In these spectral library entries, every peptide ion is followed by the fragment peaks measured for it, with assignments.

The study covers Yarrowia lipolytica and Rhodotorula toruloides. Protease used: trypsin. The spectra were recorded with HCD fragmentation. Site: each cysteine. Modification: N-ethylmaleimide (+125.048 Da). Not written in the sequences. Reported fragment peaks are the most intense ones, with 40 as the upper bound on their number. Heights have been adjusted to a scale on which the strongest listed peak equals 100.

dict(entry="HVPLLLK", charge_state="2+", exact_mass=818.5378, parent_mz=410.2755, mass=np.array([209.140,583.419,237.135,324.229,110.071,147.112,129.102,560.358,130.086,260.197,211.144,682.487,437.313,634.369,447.271,373.281,705.406,164.118,673.440,183.149,178.317,157.133,331.852,532.362,311.172,461.291,212.103,237.108,423.296,574.373,192.112,138.066,175.119,349.860,110.063,242.186,395.309,486.367,185.128,645.450]), intensity=np.array([100,87,83,38,36,29,22,21,20,18,18,17,14,13,13,11,9,8,8,7,7,7,6,6,5,5,4,4,4,3,3,3,3,3,3,3,3,2,2,2]), label=["a2+","y5+","b2+","internal-PLL","imm(H)","y1+","y1-H2O+","b5+","y1-NH3+","y2+","internal-PL","y6+","internal-PLLL","","b4+","y3+","","","b6+","internal-PL-CO","","","","a5+","","","","","internal-VPLL","","","","","","","y2-H2O+","","y4+","","a6+"])
Assignment confidence: 99%

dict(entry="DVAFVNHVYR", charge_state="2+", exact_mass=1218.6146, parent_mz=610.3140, mass=np.array([187.106,1005.527,503.267,787.420,688.353,934.489,286.139,215.101,467.748,574.312,338.181,433.206,437.250,552.800,175.118,601.799,410.225,394.213,120.079,136.075,178.328,191.117,405.212,1009.520,219.111,344.678,178.310,988.502,917.472,813.922,360.722,280.750,318.180,316.995,481.660,110.070,147.567,133.113,116.981,119.184]), intensity=np.array([100,89,86,85,74,74,60,59,46,23,20,19,16,15,15,15,14,12,12,11,10,10,8,8,7,7,6,6,6,6,5,5,5,5,5,4,3,3,3,3]), label=["a2+","y8+","y8++","y6+","y5+","y7+","b3+","b2+","y7++","y4+","y2+","b4+","y3+","y9++","y1+","precursor-NH3++","","y6++","imm(F)","imm(Y)","","internal-AF-CO","a4+","","internal-AF","y5++","","y8-NH3+","y7-NH3+","","","","internal-VAF","","","imm(H)","","","",""])
Assignment confidence: 99%

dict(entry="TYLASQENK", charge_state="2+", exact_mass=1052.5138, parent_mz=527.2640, mass=np.array([237.122,789.409,676.325,265.117,605.288,378.202,518.256,261.155,136.075,952.464,178.324,129.101,395.210,658.318,390.198,771.398,249.158,448.849,147.112,772.381,185.165,508.842,110.070,386.201,216.097,185.128,277.152,466.851,372.190,476.736,501.231,633.762,523.237,643.305,206.149,306.591,649.536,271.204,248.147,237.148]), intensity=np.array([100,86,52,40,22,9,8,6,6,4,4,4,3,3,3,3,3,2,2,2,2,2,2,2,2,2,2,2,2,2,2,2,2,2,1,1,1,1,1,1]), label=["a2+","y7+","y6+","b2+","y5+","b3+","y4+","y2+","imm(Y)","y8+","","y1-H2O+","y7++","y6-H2O+","y3+","y7-H2O+","internal-YL-CO","","y1+","y7-NH3+","","","","y7-H2O++","internal-SQ","internal-LA","internal-YL","","y3-H2O+","y8++","y4-NH3+","","","","","","","","",""])
Assignment confidence: 99%